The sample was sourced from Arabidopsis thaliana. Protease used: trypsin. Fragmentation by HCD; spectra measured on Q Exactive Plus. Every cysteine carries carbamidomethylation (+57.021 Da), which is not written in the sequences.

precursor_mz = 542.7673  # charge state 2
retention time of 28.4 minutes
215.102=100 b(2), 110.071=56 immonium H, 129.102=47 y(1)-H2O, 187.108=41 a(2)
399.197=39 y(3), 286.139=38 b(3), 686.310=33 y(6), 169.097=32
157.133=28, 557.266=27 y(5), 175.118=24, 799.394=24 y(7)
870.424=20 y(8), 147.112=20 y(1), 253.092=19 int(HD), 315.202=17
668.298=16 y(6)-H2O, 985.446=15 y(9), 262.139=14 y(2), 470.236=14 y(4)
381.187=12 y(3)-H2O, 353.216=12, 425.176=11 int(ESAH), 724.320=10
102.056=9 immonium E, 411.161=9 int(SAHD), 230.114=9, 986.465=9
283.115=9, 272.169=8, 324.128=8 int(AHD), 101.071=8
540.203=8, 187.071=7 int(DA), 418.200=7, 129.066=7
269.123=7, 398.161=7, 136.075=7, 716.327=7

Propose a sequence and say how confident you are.
VDAIESAHDK - 99%

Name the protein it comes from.
Protein CHAPERONE-LIKE PROTEIN OF POR1, chloroplastic (C24_LOCUS15357, A0A5S9XJR6), residues 211 to 220; it is shared, with other genes numbering 4.

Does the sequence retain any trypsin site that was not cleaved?
It has none.

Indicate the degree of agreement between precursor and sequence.
The mass error is +0.4 ppm, as the calculated m/z is 542.7671.

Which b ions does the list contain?
b2 and b3.